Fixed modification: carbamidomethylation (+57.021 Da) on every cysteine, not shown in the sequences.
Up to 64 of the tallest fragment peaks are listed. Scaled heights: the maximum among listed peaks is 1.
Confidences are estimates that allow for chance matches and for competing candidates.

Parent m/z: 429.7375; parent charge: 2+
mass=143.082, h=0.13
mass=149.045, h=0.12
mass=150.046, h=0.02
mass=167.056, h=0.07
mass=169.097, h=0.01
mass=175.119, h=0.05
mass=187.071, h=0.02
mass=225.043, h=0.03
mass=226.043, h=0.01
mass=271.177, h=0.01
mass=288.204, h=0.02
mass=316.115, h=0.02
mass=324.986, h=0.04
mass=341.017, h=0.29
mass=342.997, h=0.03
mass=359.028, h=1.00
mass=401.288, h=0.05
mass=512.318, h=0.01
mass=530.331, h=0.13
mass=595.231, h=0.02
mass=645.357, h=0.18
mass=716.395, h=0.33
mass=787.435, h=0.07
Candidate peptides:
- AAADELLR [0.99]
Elemental formula: C36H63N11O13
Monoisotopic mass: 857.4607 Da
Precursor mass error: -0.3 ppm
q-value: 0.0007
Neutral mass: 857.460 Da
Peak labels:
mass=143.082, h=0.13, id=b2
mass=149.045, h=0.12, id=unassigned
mass=150.046, h=0.02, id=unassigned
mass=167.056, h=0.07, id=unassigned
mass=169.097, h=0.01, id=unassigned
mass=175.119, h=0.05, id=y1
mass=187.071, h=0.02, id=unassigned
mass=225.043, h=0.03, id=unassigned
mass=226.043, h=0.01, id=unassigned
mass=271.177, h=0.01, id=y2-NH3
mass=288.204, h=0.02, id=y2
mass=316.115, h=0.02, id=internal-ADE
mass=324.986, h=0.04, id=unassigned
mass=341.017, h=0.29, id=unassigned
mass=342.997, h=0.03, id=unassigned
mass=359.028, h=1.00, id=unassigned
mass=401.288, h=0.05, id=y3
mass=512.318, h=0.01, id=y4-H2O
mass=530.331, h=0.13, id=y4
mass=595.231, h=0.02, id=unassigned
mass=645.357, h=0.18, id=y5
mass=716.395, h=0.33, id=y6
mass=787.435, h=0.07, id=y7

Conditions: The study's record names Spodoptera frugiperda and Trichoplusia ni. Sample details: strain: High Five; material: cells; extract: tryptic peptides, high pH reversed-phase prefractionated; method: MaxQuant Andromeda peak list, HCD FTMS. Cleavage enzyme: trypsin. The peak lists were processed by MaxQuant, which moves fragments of known charge to their 1+ m/z.